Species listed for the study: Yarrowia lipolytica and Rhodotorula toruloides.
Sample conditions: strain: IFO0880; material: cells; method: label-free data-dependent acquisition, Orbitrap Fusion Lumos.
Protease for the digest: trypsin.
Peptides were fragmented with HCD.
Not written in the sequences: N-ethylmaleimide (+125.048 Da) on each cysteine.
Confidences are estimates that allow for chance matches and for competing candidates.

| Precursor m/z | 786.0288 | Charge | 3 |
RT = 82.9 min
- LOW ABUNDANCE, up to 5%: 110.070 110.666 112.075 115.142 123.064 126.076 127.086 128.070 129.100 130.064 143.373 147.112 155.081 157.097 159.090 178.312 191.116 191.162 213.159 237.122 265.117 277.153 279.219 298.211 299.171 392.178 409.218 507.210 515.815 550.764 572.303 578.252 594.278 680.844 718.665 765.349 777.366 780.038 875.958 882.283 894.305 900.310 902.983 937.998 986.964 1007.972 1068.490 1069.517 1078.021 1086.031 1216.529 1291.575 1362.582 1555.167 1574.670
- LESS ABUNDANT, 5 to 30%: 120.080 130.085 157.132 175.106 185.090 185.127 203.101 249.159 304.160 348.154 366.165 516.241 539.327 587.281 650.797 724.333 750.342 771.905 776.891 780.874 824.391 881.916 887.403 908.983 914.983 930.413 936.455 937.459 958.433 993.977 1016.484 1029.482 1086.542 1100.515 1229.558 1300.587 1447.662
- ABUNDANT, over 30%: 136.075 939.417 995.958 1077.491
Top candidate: TTYLDDSLFAEAAAHYAPDER
Est. probability: 0.99
Modified residues: none
Elemental formula: C104H150N26O37
Error: -0.4 ppm
Intensity explained: 73%
Backbone bonds with an ion: 17 of 20
Assignments: 110.07 [imm H]; 120.08 [imm F]; 136.08 [imm Y]; 175.11 [a2]; 185.09 [b2-H2O]; 203.10 [b2]; 237.12 [int TY-CO]; 249.16 [int YL-CO]; 265.12 [int TY]; 277.15 [int YL]; 304.16 [y2]; 348.15 [b3-H2O]; 366.17 [b3]; 392.18 [int YLD]; 507.21 [int YLDD]; 516.24 [y4]; 550.76 [y10^2+]; 587.28 [y5]; 594.28 [b5]; 650.80 [y12^2+]; 718.67 [y19^3+]; 724.33 [y13^2+]; 750.34 [y6]; 780.04 [p-H2O^3+]; 780.87 [y14^2+]; 824.39 [y15^2+]; 881.92 [y16^2+]; 887.40 [y7]; 930.41 [y17-H2O^2+]; 939.42 [y17^2+]; 958.43 [y8]; 986.96 [y18-H2O^2+]; 995.96 [y18^2+]; 1029.48 [y9]; 1068.49 [y19-H2O^2+]; 1077.49 [y19^2+]; 1100.52 [y10]; 1229.56 [y11]; 1300.59 [y12]; 1447.66 [y13]